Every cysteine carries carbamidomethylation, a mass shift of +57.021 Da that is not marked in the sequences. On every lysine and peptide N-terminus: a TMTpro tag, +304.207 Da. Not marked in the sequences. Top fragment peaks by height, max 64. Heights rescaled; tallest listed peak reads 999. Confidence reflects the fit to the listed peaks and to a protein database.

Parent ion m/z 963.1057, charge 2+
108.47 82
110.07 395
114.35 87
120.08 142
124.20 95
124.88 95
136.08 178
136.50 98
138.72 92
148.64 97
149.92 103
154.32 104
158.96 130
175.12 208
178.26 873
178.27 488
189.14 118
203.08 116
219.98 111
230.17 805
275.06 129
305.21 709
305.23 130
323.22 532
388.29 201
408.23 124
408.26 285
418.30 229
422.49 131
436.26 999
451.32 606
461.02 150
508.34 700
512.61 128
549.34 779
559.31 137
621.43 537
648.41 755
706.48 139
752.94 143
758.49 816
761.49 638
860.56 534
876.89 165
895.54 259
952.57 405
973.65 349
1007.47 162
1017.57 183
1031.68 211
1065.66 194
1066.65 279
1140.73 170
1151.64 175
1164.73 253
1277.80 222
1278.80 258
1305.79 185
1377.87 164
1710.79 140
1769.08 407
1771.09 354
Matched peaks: y1 at 451.32 | y2 at 508.34 | y3 at 621.43 | y4 at 758.49 | y5 at 895.54 | y6 at 952.57 | y7 at 1065.66 | y8 at 1164.73 | y9 at 1277.80 | b1 at 436.26 | b2 at 549.34 | b3 at 648.41 | b4 at 761.49 | b5 at 860.56 | b6 at 973.65 | a1 at 408.26 | immonium H at 110.07 | whole tag at 305.21 | y9 iso1 at 1278.80
Ranked matches:
#1 MIVIVLGHHLGK: confident
Chemical formula: C77[13C]14H155N19[15N]4O19S | Calculated mass: 1924.1941 Da | Precursor mass error: +1.4 ppm | Precursor neutral mass: 1924.197 Da | Cleavage: one end was not made by the enzyme | Order taken from the database: none

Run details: Sampled organism(s): Mus musculus. The study asks how mutant CHCHD10 drives metabolic rewiring and the mitochondrial integrated stress response in the heart before bioenergetic failure. Heart tissue from CHCHD10 knock-in mutant mice and wild-type controls was profiled by proteomics. Experimental condition: material: heart. Proteolytic enzyme: trypsin. Mass spectrometer: Orbitrap Fusion Lumos. Fragmentation method: HCD.